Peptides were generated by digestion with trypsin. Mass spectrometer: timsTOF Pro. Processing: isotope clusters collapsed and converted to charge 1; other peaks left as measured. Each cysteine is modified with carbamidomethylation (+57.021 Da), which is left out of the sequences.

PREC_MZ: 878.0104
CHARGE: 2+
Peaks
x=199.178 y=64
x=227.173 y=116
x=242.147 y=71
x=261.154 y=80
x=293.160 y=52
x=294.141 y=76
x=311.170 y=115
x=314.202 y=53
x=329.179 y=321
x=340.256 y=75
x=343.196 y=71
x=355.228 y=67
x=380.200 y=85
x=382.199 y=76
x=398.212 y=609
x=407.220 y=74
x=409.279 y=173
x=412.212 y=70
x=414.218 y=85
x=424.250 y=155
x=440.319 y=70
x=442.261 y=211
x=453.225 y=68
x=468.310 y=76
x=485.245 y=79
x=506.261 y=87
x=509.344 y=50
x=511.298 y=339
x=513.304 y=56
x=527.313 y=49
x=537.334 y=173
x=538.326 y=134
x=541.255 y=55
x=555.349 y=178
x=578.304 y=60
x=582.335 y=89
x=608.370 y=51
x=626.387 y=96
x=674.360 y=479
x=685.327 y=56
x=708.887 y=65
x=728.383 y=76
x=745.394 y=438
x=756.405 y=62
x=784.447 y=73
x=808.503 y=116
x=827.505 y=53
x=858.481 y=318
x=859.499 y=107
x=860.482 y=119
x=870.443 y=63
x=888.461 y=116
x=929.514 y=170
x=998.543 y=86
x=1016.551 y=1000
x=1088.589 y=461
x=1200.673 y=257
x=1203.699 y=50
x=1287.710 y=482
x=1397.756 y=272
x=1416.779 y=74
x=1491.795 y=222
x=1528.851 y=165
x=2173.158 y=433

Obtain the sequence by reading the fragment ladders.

A neutral mass of 1754.006 Da follows from the precursor at m/z 878.0104 with charge 2+.

y ladder, read from the C-terminal end, beginning with water plus a proton (19.018):
y2 261.154: +242.136 = a gap that could be E + L/I, or K + N
y3 398.212: +137.058 = H
y4 511.298: +113.086 = L/I
y5 674.360: +163.062 = Y
y6 745.394: +71.034 = A
y7 858.481: +113.087 = L/I
y8 929.514: +71.033 = A
y9 1016.551: +87.037 = S
y11 1200.673: +184.122 = a gap that could be A + L/I
y12 1287.710: +87.037 = S
y14 1528.851: +241.141 = a gap that could be L/I + Q
Beyond the last y ion, up to the whole peptide (MH+): 226.16 = maybe L/I + L/I

Series: b; read from: N-terminus; start: a proton (1.007):
b2 227.173: +226.166 = maybe L/I + L/I
b3 340.256: +113.083 = L/I
b4 468.310: +128.054 = Q
b5 555.349: +87.039 = S

Combined: {226.166}LQS{184.122}SALAYLH{242.136}. These steps give only the mass of each gap. Read L as L or I.

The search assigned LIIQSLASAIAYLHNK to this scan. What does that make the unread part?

- LI: calculated 226.168, observed 226.166
- LA: calculated 184.121, observed 184.122
- NK: calculated 242.138, observed 242.136
Peptide mass: 1754.009 Da (calculated).

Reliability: strong, 95%
Annotated peaks:
199.178	a2
227.173	b2
242.147	internal-IQ
261.154	y2
311.170	internal-IQS-H2O
329.179	internal-IQS
340.256	b3
343.196	internal-LASA
380.200	y3-H2O
398.212	y3
440.319	a4
442.261	internal-IIQS
468.310	b4
511.298	y4
537.334	b5-H2O
538.326	b5-NH3
555.349	b5
674.360	y5
728.383	y6-NH3
745.394	y6
756.405	y14-NH3++
808.503	b8-H2O
858.481	y7
929.514	y8
998.543	y9-H2O
1016.551	y9
1200.673	y11
1287.710	y12
1397.756	y13-H2O
1528.851	y14